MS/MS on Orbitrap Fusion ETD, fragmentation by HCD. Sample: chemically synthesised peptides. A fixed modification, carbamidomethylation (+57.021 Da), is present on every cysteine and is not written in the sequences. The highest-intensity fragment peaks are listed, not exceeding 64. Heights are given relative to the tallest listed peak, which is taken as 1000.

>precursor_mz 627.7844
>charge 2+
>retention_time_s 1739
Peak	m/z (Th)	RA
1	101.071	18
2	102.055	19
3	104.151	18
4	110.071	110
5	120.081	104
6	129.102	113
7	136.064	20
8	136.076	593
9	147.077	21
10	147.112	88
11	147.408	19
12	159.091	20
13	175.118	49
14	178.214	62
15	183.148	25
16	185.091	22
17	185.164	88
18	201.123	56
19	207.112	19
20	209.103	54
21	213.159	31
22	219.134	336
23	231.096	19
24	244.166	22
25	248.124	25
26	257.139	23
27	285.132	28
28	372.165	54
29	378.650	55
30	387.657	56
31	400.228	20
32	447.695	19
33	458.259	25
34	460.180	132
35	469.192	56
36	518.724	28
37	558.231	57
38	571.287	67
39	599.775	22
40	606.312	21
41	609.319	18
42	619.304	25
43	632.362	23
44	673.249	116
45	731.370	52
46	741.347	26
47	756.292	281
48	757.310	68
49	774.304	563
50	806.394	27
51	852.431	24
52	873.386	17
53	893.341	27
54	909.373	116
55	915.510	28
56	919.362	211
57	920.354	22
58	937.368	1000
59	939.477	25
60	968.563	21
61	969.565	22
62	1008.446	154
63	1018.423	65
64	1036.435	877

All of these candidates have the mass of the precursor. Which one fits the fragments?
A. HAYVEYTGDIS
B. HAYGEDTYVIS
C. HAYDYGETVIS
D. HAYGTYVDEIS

B fits best. The b and y ion matches total 5 for A, 11 for B, 7 for C and 5 for D.

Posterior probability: 0.99
Ions assigned: 102.055 immonium E; 110.071 immonium H; 136.076 immonium Y; 185.164 VI-CO internal; 201.123 y2-H2O; 209.103 b2; 213.159 VI internal; 219.134 y2; 372.165 b3; 378.650 b7-H2O^2; 387.657 b7^2; 460.180 b8-H2O^2; 469.192 b8^2; 518.724 b9^2; 558.231 b5; 673.249 b6; 756.292 b7-H2O; 774.304 b7; 909.373 a8; 919.362 b8-H2O; 920.354 b8-H2O isotope; 937.368 b8; 1008.446 a9; 1018.423 b9-H2O; 1036.435 b9